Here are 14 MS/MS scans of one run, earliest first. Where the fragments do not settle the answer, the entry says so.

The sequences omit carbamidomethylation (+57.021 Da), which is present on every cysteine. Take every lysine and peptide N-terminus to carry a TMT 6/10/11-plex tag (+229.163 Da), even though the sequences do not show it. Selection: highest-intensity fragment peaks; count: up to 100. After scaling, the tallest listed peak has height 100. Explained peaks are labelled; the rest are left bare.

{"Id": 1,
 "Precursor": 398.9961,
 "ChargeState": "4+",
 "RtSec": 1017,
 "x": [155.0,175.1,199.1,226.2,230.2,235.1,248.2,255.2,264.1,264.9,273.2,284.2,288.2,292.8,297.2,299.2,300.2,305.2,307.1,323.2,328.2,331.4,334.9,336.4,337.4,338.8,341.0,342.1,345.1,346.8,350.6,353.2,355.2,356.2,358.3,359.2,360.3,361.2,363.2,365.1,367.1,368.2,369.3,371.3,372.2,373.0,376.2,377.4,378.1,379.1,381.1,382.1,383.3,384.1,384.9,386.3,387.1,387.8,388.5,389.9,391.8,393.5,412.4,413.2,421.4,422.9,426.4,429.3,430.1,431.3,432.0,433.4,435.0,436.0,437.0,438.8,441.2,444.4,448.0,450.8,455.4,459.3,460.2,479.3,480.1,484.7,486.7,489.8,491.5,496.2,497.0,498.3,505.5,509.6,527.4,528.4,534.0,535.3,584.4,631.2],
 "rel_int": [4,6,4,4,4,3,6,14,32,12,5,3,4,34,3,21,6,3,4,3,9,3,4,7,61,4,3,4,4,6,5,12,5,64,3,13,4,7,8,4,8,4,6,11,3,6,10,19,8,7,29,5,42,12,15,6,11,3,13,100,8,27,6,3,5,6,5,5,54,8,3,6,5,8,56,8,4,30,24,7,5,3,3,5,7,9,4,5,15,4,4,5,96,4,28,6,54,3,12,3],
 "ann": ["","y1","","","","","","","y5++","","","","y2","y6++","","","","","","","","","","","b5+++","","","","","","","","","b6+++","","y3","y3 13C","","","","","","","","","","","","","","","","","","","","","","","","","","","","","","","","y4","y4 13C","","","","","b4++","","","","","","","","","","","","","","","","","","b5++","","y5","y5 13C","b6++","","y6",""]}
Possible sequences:
1. KGVEHGPAAIR [0.99]
Mods: only the fixed ones
Error: -0.7 ppm
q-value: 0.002
Order not fixed by the main ion series: K1-E4

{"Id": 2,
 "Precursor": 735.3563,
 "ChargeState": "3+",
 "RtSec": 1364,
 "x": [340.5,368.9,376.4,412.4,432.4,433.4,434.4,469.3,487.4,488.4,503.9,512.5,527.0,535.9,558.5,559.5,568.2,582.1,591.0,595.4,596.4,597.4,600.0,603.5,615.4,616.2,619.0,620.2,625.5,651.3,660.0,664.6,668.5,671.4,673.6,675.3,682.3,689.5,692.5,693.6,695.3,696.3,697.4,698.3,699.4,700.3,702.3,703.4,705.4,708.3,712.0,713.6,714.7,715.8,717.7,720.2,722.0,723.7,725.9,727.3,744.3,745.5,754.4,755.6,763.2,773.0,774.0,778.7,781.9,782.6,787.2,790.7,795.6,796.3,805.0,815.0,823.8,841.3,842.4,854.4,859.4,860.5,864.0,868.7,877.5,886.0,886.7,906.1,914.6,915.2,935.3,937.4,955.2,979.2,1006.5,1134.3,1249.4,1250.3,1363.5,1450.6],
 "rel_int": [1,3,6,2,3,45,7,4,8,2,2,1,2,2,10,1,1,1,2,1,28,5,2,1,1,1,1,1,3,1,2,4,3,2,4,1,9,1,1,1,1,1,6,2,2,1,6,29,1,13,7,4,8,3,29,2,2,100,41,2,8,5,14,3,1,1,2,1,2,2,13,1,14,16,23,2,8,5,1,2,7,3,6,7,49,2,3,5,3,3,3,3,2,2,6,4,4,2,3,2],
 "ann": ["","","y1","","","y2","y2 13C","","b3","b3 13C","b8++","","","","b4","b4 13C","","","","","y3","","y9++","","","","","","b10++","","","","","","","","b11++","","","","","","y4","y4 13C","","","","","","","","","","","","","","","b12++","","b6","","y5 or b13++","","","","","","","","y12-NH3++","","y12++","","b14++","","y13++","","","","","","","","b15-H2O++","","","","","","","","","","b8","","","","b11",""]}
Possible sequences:
1. TGVAGEDM(ox)QDNSGTYGK [0.99]
Mods: oxidation on M8
Error: +0.1 ppm
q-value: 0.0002
Order not fixed by the main ion series: T1-V3, D7-M8, Q9-D10

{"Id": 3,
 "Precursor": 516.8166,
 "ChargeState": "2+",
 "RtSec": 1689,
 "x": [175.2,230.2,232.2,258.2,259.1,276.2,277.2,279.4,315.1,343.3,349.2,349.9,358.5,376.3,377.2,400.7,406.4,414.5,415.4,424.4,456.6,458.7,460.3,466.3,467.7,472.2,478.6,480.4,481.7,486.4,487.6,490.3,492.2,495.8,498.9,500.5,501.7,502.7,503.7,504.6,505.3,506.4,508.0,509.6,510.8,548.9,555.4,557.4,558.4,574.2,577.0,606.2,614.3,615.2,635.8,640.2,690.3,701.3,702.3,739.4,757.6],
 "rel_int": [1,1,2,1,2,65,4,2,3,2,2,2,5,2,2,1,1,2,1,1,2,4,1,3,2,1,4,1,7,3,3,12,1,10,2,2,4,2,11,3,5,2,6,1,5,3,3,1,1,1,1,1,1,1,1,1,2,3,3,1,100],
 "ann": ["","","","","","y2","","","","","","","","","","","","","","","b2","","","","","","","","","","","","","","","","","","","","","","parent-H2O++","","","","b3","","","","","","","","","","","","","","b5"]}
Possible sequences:
1. ILVSDTR [0.90]
Mods: only the fixed ones
Error: +0.8 ppm
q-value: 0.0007
Order not fixed by the main ion series: I1-L2, S4-D5, T6-R7

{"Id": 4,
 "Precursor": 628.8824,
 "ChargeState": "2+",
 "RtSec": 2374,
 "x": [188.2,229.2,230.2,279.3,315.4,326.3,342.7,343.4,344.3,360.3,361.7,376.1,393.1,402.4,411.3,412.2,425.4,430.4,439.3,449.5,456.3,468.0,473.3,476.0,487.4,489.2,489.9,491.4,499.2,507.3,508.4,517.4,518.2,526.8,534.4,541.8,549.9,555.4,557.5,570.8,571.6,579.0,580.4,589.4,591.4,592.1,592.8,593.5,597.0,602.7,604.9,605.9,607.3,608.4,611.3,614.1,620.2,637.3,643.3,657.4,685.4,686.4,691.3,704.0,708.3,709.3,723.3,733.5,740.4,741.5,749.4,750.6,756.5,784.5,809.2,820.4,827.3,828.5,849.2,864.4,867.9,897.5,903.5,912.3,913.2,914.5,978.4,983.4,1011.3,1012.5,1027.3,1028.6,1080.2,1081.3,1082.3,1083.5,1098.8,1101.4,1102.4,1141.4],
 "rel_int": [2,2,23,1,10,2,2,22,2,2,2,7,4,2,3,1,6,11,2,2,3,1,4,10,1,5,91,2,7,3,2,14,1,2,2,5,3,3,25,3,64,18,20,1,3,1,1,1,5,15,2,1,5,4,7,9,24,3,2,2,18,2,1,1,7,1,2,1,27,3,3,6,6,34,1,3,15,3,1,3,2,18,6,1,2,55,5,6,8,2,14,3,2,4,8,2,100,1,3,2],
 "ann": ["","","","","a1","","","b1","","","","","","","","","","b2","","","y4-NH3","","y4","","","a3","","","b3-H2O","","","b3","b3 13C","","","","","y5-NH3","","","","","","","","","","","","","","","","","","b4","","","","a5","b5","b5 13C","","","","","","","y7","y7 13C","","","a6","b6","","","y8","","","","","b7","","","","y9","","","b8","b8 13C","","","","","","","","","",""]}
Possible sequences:
1. LSSPAVINAR [0.99]
Mods: only the fixed ones
Error: +4.1 ppm
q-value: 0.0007
Order not fixed by the main ion series: A9-R10

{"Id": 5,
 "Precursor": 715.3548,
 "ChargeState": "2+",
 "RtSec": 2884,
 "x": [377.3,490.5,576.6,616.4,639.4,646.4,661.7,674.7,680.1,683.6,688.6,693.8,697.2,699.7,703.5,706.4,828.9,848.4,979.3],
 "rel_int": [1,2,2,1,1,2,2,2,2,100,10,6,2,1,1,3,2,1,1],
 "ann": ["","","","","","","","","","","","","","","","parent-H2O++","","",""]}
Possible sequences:
1. FLTEQMM(ox)ER [0.75]
2. FLTEQM(ox)MER [0.15]

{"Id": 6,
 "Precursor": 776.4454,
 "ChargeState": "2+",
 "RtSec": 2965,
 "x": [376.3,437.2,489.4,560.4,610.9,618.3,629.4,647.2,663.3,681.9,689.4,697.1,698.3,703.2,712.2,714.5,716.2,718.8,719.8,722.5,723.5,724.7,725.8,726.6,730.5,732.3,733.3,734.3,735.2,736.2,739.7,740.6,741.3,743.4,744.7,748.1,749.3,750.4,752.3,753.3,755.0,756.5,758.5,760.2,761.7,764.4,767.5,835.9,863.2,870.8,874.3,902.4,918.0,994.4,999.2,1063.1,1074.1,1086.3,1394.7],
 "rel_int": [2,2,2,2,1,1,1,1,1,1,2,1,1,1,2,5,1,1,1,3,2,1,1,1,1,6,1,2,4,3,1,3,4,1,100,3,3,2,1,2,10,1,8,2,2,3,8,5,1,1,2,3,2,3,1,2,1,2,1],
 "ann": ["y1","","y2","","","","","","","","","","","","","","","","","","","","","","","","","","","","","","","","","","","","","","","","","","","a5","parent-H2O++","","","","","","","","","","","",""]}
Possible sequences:
1. TM(ox)SINAAELK [0.90]
Mods: oxidation on M2
Error: +1.2 ppm
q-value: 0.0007
Order not fixed by the main ion series: T1-E8

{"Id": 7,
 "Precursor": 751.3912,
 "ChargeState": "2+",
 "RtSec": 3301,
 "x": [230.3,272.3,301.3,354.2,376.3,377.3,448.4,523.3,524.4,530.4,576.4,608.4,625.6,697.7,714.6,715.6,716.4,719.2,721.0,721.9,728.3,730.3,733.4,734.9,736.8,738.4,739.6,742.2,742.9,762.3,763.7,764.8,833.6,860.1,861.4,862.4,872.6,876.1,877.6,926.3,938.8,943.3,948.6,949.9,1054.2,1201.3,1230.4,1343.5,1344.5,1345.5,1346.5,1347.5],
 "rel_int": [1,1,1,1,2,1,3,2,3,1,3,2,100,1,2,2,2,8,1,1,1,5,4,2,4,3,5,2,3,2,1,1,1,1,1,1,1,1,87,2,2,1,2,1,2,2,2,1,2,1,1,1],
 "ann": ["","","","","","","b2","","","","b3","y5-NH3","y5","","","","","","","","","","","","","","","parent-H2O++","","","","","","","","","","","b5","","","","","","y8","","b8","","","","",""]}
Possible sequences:
1. AFQWDPQQPR [0.99]
Mods: only the fixed ones
Error: +0.1 ppm
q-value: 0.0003
Order not fixed by the main ion series: A1-F2, W4-D5, P6-Q8, P9-R10

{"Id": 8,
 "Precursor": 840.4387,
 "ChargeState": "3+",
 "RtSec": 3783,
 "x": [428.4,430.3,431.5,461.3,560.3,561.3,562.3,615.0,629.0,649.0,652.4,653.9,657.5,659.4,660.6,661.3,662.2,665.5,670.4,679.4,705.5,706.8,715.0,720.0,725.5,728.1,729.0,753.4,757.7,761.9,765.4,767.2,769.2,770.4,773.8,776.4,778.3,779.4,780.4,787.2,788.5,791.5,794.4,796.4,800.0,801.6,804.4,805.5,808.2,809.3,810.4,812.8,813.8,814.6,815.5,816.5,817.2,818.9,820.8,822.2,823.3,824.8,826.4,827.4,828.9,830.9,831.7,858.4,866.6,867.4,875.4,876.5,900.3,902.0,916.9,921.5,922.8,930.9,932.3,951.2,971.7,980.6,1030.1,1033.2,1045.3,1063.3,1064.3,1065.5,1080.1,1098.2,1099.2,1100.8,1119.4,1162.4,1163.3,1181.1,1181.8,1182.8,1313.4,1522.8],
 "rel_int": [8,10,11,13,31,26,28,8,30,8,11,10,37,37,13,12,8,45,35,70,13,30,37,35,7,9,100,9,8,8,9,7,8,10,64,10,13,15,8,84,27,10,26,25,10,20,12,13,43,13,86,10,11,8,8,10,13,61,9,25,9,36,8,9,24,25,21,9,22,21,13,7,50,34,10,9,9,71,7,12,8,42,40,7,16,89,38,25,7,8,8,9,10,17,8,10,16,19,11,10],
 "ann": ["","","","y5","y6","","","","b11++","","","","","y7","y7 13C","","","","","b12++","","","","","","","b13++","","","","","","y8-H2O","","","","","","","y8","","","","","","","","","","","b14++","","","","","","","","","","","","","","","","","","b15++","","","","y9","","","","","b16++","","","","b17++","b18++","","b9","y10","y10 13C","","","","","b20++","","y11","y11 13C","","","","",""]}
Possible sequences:
1. RGPSGCSGGPNTVYLQVVAAGSR [0.99]
Mods: only the fixed ones
Error: +1.2 ppm
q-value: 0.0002
Order not fixed by the main ion series: R1-G9, P10-N11, G21-R23

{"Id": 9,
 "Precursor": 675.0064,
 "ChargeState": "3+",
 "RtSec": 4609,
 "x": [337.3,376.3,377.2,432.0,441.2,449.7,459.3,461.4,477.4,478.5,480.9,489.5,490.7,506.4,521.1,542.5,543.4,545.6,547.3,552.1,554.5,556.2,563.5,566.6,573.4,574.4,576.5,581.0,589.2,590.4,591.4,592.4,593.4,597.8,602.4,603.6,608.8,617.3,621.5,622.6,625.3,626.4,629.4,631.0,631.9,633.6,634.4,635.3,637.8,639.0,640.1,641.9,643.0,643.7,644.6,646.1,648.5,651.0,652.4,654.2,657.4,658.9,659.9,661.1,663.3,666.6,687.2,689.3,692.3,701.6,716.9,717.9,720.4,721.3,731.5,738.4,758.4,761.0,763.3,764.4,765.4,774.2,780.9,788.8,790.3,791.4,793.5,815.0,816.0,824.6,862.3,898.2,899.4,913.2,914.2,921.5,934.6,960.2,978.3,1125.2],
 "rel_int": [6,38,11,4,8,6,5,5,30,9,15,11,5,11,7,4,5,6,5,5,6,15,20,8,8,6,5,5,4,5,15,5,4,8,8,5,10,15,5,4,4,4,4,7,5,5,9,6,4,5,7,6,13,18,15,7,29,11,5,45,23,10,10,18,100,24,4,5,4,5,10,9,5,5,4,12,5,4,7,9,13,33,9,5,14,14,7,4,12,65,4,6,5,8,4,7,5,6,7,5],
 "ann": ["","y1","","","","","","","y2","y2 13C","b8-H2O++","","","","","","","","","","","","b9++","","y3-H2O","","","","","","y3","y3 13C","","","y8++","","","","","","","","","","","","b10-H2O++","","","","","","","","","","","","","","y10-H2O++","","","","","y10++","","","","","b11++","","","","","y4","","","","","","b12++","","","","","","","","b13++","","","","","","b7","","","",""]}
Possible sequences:
1. M(ox)VSEAGTGFCFNTK [0.99]
Mods: oxidation on M1
Error: +0.9 ppm
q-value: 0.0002
Order not fixed by the main ion series: M1-E4, A5-G6, G8-F9

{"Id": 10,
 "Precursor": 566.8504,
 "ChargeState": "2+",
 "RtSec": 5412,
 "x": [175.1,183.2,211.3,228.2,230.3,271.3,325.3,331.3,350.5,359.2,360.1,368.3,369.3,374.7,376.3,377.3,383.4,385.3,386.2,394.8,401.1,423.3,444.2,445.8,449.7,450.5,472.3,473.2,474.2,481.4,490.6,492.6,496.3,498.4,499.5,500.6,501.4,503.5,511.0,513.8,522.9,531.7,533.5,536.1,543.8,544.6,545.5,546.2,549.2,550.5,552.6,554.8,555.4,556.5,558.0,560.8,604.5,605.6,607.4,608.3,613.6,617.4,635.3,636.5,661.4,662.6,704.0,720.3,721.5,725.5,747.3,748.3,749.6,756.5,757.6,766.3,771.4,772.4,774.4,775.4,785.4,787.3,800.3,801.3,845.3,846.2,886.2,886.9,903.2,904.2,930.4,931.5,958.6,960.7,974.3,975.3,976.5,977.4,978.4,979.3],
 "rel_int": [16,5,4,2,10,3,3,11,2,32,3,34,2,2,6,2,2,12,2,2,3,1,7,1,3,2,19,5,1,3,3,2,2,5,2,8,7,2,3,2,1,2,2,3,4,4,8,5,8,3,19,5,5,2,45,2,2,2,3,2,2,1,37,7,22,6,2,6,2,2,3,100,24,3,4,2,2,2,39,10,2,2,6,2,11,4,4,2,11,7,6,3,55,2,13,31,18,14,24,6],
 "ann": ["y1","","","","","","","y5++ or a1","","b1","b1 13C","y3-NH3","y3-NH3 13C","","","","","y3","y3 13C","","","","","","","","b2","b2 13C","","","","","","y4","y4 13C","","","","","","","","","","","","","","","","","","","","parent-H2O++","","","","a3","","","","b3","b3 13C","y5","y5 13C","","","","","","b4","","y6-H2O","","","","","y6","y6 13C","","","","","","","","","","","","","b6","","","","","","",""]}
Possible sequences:
1. EIYLPIR [0.99]
Mods: only the fixed ones
Error: +0.7 ppm
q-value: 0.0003
Order not fixed by the main ion series: P5-I6

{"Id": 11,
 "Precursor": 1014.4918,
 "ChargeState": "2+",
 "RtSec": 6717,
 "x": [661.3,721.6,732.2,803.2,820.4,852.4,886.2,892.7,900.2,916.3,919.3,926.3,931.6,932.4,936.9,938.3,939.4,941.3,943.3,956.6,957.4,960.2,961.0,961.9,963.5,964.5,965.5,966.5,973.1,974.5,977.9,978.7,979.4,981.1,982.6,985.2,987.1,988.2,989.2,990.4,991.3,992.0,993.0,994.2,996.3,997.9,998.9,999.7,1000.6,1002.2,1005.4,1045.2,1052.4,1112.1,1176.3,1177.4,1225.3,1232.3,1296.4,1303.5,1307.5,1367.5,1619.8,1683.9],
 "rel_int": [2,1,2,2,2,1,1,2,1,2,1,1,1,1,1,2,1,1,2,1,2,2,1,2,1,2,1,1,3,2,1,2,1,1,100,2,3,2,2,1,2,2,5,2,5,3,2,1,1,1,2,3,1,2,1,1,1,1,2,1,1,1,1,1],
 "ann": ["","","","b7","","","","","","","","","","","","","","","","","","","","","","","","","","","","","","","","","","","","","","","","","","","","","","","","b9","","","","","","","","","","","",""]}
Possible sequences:
1. DTSGAAALEMMSQAM(ox)IR [0.85]
Mods: oxidation on M15
Error: +0.1 ppm
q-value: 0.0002
Order not fixed by the main ion series: D1-A7, L8-E9, M10-R17

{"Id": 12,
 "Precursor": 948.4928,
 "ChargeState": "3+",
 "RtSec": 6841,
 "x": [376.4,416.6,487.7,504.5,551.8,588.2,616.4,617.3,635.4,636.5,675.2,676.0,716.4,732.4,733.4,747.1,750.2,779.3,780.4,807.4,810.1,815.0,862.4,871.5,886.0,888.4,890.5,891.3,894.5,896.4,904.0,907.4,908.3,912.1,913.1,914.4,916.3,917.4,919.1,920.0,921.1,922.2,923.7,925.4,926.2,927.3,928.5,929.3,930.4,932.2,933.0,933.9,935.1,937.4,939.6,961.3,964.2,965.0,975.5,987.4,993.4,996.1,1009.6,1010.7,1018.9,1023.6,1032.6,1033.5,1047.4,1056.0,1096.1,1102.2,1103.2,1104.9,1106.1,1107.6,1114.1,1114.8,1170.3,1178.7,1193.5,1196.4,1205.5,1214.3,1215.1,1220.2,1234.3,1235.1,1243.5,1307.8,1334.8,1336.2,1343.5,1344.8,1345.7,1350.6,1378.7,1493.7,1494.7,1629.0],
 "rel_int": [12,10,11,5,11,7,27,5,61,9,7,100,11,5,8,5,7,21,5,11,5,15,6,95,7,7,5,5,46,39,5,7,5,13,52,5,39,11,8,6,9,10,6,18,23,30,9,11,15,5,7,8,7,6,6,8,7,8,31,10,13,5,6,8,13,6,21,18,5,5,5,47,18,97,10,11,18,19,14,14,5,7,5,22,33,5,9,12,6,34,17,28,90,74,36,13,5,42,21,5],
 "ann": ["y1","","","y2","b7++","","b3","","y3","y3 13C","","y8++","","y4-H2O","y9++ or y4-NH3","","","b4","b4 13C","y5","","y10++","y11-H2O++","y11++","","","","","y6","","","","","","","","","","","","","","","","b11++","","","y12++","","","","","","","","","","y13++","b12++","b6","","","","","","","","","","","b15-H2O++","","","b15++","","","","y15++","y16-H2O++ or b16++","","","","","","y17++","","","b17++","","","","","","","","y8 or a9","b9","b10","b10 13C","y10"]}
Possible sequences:
1. WAEYHADIYDKVSGDMQK [0.99]
Mods: only the fixed ones
Error: -0.1 ppm
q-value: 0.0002
Order not fixed by the main ion series: A2-E3, G14-D15

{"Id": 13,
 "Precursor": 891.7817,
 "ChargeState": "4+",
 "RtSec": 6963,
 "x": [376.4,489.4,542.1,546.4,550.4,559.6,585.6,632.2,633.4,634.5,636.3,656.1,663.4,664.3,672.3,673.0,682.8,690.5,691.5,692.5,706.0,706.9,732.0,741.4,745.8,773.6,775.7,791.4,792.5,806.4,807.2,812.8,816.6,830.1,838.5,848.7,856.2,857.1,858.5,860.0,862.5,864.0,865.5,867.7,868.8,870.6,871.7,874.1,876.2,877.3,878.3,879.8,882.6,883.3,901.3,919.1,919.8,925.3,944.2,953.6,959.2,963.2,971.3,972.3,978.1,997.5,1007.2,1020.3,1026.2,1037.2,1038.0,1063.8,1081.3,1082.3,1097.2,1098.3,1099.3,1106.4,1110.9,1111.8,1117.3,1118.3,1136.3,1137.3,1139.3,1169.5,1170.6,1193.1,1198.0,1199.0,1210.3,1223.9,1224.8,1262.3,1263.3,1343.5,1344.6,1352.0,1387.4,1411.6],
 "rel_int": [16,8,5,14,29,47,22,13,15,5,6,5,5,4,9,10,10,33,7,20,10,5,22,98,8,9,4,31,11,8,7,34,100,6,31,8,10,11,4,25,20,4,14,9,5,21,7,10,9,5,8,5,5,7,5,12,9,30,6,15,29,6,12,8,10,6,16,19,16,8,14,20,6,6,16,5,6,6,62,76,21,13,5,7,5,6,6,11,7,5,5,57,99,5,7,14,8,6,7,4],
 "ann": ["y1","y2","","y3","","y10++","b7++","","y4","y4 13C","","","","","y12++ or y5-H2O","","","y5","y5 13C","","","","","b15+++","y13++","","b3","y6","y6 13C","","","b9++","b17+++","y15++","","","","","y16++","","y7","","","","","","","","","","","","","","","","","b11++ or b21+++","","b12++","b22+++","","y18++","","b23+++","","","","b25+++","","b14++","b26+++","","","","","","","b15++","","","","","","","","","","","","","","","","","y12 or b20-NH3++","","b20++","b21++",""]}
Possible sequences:
1. STKPLLAPKPQGPAFPEPGTATGSGIK [0.99]
Mods: only the fixed ones
Error: +2.2 ppm
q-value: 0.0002
Order not fixed by the main ion series: S1-K3, P4-A7, P8-K9, P10-Q11, P13-A14, P16-E17, P18-T20

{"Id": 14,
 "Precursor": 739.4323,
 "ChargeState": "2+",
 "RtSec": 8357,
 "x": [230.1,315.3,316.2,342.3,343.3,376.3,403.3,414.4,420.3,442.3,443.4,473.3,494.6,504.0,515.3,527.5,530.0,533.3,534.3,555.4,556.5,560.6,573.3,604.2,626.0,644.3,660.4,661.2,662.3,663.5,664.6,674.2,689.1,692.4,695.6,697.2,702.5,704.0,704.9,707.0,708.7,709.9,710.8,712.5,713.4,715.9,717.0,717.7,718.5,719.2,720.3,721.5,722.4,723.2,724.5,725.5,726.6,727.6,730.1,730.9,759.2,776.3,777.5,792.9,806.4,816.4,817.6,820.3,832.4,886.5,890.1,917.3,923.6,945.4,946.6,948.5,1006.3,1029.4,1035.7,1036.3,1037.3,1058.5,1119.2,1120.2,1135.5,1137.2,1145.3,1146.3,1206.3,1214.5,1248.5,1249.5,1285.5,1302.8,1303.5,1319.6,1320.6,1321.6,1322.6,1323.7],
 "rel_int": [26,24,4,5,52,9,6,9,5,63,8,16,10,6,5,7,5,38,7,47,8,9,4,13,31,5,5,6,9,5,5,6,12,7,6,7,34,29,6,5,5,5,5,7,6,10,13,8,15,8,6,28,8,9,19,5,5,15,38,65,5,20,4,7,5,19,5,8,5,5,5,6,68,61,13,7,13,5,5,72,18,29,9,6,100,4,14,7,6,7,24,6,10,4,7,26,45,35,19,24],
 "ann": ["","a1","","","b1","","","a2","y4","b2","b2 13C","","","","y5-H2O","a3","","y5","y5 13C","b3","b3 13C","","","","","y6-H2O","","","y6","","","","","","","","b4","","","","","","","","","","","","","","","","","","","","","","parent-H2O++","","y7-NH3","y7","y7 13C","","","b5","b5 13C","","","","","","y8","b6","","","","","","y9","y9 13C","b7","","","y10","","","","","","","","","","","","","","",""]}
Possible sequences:
1. LVIFNELSSAR [0.99]
Mods: only the fixed ones
Error: -0.2 ppm
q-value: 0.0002
Order not fixed by the main ion series: S8-R11

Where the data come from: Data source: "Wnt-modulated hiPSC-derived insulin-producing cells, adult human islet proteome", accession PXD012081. Species sampled: Homo sapiens. Conditions of this sample: run type: fraction series; material: hiPSC-derived pancreatic endocrine cells and adult pancreatic islets (mixed in TMT pool); extract: basic pH reversed-phase peptide fraction. Peptides were generated by digestion with trypsin. Data were collected with CID fragmentation on Orbitrap Fusion. Low-resolution MS/MS; allow 0.5 m/z on fragment masses.